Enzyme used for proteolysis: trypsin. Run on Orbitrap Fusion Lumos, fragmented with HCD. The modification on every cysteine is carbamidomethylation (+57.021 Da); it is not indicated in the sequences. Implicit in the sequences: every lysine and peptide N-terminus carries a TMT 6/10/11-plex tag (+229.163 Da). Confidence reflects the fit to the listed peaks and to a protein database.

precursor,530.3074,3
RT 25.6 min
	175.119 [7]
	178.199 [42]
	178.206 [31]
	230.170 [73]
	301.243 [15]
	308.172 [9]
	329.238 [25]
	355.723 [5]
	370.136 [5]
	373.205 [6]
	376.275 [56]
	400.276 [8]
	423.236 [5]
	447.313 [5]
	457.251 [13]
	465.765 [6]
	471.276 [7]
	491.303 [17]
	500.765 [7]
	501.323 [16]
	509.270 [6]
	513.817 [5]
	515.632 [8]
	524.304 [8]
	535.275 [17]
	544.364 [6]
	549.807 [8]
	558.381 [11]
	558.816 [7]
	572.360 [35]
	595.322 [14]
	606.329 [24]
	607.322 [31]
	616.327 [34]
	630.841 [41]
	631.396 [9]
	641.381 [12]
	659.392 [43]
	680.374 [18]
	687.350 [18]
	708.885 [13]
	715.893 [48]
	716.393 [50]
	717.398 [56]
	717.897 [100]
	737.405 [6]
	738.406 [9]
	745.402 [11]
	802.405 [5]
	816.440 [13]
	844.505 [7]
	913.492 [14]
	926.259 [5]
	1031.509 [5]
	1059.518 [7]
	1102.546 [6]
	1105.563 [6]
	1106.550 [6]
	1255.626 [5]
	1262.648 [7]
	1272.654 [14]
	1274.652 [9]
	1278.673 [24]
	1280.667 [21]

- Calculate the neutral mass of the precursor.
  1587.900 Da, from (m/z − 1.00728) × 3.

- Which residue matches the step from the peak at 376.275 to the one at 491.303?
  Here the gap is 115.028, a match for aspartate (D) with its residue mass of 115.027.

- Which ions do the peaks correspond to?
  cleaved tag (230.170), a1 (301.243), b1 (329.238), y4-NH3++ (373.205), y1 (376.275), b2 (400.276), y6-NH3++ (457.251), y6++ (465.765), y2 (491.303), y7-NH3++ (500.765), b3 (501.323), p-H2O+++ (524.304), a4 (544.364), b9++ (549.807), b4 (572.360), y9++ (595.322), y3 (606.329), b10++ (607.322), y10++ (630.841), a5 (631.396), b5-H2O (641.381), b5 (659.392), y4-NH3 (745.402), y5-NH3 (816.440), y6-NH3 (913.492)

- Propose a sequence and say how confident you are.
  VATASPARDDK
How sure: secure
Alternative assignments: none

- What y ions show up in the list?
  y1, y2, y3, y6, y9 and y10.